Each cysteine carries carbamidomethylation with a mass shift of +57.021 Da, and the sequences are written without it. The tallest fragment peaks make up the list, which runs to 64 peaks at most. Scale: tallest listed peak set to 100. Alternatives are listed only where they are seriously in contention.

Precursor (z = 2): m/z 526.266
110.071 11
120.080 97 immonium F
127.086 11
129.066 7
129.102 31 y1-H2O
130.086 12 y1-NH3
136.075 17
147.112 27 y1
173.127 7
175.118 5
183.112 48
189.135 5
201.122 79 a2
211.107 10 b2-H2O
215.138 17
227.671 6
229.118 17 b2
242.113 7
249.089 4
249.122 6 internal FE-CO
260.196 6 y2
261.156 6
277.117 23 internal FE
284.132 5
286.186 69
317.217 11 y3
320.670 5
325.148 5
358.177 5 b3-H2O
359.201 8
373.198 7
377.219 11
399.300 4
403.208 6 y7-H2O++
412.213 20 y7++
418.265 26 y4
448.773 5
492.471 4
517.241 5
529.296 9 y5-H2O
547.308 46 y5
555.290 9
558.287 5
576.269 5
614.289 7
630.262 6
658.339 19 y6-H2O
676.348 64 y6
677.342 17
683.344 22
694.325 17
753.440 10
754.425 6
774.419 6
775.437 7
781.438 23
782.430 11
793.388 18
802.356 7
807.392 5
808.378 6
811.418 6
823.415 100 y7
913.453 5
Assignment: EVFEETGIK (0.99)
Mods: none | Formula: C47H74N10O17 | Explained intensity: 56% | Bonds covered: 7 of 8 | Protein match: Nucleoside diphosphate-linked moiety X motif 6 (NUDT6, P53370) | Protein positions: 191-199 | Organism: Homo sapiens | Stretches of unproven order: E1-V2

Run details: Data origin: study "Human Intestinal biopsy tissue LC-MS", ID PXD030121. Organism(s): Homo sapiens. Experimental condition: material: colon biopsy tissue; clinical group: severe ulcerative colitis; treatment: none (no infliximab history). Protein digestion was performed with trypsin. Acquisition details: instrument Orbitrap Exploris 480, fragmentation HCD.